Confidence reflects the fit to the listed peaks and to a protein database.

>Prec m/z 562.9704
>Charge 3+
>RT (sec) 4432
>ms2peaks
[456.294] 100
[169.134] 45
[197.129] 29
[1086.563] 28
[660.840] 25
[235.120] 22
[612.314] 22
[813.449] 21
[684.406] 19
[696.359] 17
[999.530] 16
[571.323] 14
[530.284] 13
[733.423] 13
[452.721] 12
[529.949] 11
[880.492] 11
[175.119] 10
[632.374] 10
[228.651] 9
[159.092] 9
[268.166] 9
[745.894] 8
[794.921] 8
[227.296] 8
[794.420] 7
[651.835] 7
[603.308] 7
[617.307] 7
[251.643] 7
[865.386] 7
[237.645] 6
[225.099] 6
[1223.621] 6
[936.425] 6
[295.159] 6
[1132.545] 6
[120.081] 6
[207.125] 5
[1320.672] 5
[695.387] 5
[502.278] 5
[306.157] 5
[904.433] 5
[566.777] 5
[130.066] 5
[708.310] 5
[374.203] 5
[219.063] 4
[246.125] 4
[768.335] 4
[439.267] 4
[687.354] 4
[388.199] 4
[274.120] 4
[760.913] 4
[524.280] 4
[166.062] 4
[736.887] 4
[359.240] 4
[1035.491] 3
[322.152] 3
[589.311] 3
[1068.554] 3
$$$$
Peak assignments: y1 +R 175.119 | y3 +IA 359.240 | y4 +P 456.294 | y4^2 228.651 | y5 +D 571.323 | y6 +L 684.406 | y7 +E 813.449 | y8 +W 999.530 | y9 +S 1086.563 | y10 +H 1223.621 | y10^2 612.314 | y11 +P 1320.672 | y11^2 660.840 | y12^2 +A 696.359 | y13^2 +V 745.894 | y14^2 +P 794.420 | y14^3 529.949 | b2 +VP 197.129 | y4-NH3 439.267 | y9-H2O 1068.554 | y10-H2O^2 603.308 | y11-H2O^2 651.835 | y12-H2O^2 687.354 | y13-H2O^2 736.887 | a2 169.134 | int. PH-CO 207.125 | int. HS 225.099 | int. PH 235.120 | int. SW-CO 246.125 | int. PVA 268.166 | int. SW 274.120 | int. APH 306.157 | int. PHS 322.152 | int. PVAPH 502.278 | int. PVAPHS 589.311 | W immonium 159.092 | y14^3 isotope 530.284 | y14^2 isotope 794.921
Leading candidate: VPVAPHSWELDPIAR (99%)
Mods: none
Formula: C78H119N21O21
Calculated monoisotopic mass: 1685.8889 Da
Matched intensity: 77%
Bonds covered: 13 of 14
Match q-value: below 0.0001
Measured neutral mass: 1685.889 Da
Order taken from the database: I13-A14

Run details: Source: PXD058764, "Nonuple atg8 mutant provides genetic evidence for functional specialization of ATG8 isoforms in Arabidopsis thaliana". The sample was obtained from Arabidopsis thaliana. Sample conditions: strain: Col-0; material: seedlings, 7-day-old; extract: streptavidin pull-down of biotinylated proteins, on-bead trypsin digest. The protein sample was treated with trypsin for digestion. These are HCD spectra acquired on Orbitrap Exploris 480.